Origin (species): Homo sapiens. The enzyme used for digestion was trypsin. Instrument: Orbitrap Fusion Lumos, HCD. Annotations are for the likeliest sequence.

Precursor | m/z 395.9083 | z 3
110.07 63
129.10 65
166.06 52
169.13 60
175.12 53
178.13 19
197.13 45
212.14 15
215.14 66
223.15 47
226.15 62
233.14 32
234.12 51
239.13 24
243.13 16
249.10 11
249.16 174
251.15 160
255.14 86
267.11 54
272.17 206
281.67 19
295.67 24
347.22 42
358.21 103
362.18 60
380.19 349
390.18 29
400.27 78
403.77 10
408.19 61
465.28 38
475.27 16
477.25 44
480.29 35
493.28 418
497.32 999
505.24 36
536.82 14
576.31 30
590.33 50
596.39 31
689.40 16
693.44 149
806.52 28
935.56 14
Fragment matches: 175.12 [y1+ +R] | 272.17 [y2+ +P] | 400.27 [y3+ +K] | 497.32 [y4+ +P] | 249.16 [y4++] | 596.39 [y5+ +V] | 693.44 [y6+ +P] | 347.22 [y6++] | 806.52 [y7+ +L] | 403.77 [y7++] | 935.56 [y8+ +E] | 536.82 [y9++ +H] | 358.21 [y9+++] | 251.15 [b2+ +LH] | 380.19 [b3+ +E] | 493.28 [b4+ +L] | 590.33 [b5+ +P] | 295.67 [b5++] | 689.40 [b6+ +V] | 255.14 [y2-NH3+] | 480.29 [y4-NH3+] | 362.18 [b3-H2O+] | 475.27 [b4-H2O+] | 223.15 [a2+] | 465.28 [a4+] | 169.13 [PV-CO internal] | 197.13 [PV internal] | 215.14 [EL-CO internal] | 226.15 [PK internal] | 243.13 [EL internal] | 249.10 [HE-H2O internal] | 267.11 [HE internal] | 477.25 [HELP internal] | 110.07 [immonium H]
Call: LHELPVPKPR
How sure: 99%
Molecular formula: C55H92N16O13 | Cleavages seen: 9 of 9 | Organism: Homo sapiens | Neutral mass: 1184.703 Da